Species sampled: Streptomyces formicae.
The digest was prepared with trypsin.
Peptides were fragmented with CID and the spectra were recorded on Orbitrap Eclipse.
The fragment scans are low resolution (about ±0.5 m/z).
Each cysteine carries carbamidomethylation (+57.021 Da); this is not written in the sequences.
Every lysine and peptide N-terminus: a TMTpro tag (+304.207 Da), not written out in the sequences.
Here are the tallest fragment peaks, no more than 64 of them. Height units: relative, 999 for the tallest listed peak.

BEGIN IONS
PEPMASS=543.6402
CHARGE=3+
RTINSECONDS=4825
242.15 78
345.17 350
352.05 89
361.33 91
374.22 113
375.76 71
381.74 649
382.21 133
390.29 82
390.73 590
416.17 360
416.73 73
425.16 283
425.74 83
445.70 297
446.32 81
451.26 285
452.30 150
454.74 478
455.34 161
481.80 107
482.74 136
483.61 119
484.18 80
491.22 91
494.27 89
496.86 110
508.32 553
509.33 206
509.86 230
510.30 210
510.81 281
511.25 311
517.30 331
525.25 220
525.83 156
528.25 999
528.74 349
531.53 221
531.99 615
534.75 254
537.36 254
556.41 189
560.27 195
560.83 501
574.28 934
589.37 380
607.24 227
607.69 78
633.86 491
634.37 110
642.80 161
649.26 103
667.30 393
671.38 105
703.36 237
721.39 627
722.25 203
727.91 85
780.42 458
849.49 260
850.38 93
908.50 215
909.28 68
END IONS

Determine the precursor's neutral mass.
1627.899 Da, found by subtracting 1.00728 from the m/z and multiplying the difference by 3.

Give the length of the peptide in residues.
It has 13 residues.

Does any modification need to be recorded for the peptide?
No.

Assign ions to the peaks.
| m/z | ion |
|---|---|
| 345.17 | y3 +GLR |
| 416.17 | y4 +A |
| 517.30 | y5 +T |
| 574.28 | y6 +G |
| 721.39 | y7 +F |
| 361.33 | y7²⁺ |
| 849.49 | y8 +Q |
| 425.16 | y8²⁺ |
| 481.80 | y9²⁺ +L |
| 560.83 | y11²⁺ +GT |
| 589.37 | y12²⁺ +G |
| 667.30 | b4 |
| 780.42 | b5 +L |
| 908.50 | b6 +Q |
| 454.74 | b6²⁺ |
| 528.25 | b7²⁺ +F |
| 607.24 | b9²⁺ +GT |
| 642.80 | b10²⁺ +A |
| 671.38 | b11²⁺ +G |
| 727.91 | b12²⁺ +L |
| 491.22 | b2-H2O |
| 445.70 | b6-H2O²⁺ |
| 633.86 | b10-H2O²⁺ |
| 722.25 | y7 isotope |
| 850.38 | y8 isotope |

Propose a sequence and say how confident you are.
FGGTLQFGTAGLR
How sure: 0.99

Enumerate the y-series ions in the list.
y3, y4, y5, y6, y7, y8, y9, y11 and y12.

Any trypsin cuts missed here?
It has none.